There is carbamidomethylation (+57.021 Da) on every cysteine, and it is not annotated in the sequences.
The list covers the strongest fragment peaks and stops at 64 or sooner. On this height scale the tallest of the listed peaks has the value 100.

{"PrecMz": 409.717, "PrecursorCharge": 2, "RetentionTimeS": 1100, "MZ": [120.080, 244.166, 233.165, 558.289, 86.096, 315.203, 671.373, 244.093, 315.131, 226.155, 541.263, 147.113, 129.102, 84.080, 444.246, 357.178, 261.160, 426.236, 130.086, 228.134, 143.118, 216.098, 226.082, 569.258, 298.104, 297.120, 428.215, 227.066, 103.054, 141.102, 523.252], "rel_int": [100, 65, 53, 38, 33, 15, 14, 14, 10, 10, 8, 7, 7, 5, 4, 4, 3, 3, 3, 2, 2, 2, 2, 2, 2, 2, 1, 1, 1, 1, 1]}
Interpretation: KPSMMPK
Match confidence: tentative, 45%
Not ruled out: GVAAGM[Oxidation]APK picked at isotope +1, speculative, 15%
Neutral mass: 817.419 Da
Ions assigned (best match): 147.113 (y1 +K), 244.166 (y2 +P), 226.155 (b2 +KP), 129.102 (y1-H2O), 130.086 (y1-NH3), 84.080 (imm. K-NH3)
Likely also present: FINEAPK/2 at m/z 409.72, with 261.160 (b2), 315.203 (y3), 444.246 (y4), 558.289 (y5), 671.373 (y6)

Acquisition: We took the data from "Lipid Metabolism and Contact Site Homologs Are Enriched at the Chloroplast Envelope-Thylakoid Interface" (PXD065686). The sample derives from Lathyrus oleraceus. Pea chloroplasts were lysed, and membranes were separated on discontinuous then continuous sucrose gradients. Fractions were TCA-precipitated, gel-loaded and digested in-gel with trypsin. Peptides were run by nano-LC-MS/MS on a CSH C18 column with an Orbitrap Eclipse and searched with Mascot. The sample: material: chloroplast membrane fraction; extract: sucrose gradient membrane fraction, in-gel tryptic digest. The peptides come from proteins digested with trypsin. The instrument in this experiment was Orbitrap Eclipse.